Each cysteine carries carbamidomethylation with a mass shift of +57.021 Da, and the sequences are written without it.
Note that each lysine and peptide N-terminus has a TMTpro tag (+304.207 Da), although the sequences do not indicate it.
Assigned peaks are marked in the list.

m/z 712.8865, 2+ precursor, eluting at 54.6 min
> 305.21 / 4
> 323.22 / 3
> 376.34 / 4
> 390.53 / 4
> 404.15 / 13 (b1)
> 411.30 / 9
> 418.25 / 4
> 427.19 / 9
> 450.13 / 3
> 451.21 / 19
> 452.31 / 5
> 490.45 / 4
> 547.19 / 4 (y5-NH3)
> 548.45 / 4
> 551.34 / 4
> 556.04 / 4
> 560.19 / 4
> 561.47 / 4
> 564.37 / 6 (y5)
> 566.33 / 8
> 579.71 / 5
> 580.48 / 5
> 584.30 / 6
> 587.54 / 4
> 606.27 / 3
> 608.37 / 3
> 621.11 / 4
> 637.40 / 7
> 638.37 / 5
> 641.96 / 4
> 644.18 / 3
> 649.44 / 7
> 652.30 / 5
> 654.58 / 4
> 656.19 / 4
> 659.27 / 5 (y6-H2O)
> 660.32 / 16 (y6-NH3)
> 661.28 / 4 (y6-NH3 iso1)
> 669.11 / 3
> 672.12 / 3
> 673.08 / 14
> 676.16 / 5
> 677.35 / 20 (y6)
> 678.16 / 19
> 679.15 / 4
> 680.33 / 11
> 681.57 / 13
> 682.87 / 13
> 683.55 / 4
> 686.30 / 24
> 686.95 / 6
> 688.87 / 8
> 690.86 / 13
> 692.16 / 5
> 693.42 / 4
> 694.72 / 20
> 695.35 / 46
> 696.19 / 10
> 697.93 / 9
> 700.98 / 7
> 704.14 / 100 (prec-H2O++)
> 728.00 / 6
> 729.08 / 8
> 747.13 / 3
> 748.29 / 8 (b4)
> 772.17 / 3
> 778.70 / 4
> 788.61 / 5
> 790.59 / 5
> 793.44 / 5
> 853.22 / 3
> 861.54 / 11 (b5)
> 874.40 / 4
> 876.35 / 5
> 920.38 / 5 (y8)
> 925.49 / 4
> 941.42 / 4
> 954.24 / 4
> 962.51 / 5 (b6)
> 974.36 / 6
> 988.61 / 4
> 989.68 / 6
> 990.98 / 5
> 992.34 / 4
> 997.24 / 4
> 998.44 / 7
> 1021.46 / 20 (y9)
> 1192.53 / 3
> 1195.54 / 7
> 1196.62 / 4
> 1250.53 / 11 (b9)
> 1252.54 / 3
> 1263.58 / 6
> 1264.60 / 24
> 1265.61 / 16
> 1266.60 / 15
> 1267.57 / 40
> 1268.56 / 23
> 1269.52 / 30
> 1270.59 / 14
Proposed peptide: VTNEITSNSR
Confidence in the match: 99%
Modified residues: only the fixed ones | Calculated mass: 1423.7592 Da | Precursor mass error: -0.5 ppm | Share of listed intensity explained: 25% | Measured neutral mass: 1423.758 Da

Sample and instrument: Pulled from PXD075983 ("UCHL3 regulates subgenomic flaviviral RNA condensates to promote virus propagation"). Sample from Homo sapiens. Biotin-labelled proteins captured on streptavidin magnetic beads, eluted by boiling, digested, TMT labelled, peptides fractionated; LC-MS/MS on Q Exactive Orbitrap. Proteins were digested with trypsin. Run on Q Exactive HF, fragmented with CID. Fragments were measured at unit resolution, so match them within 0.5 m/z.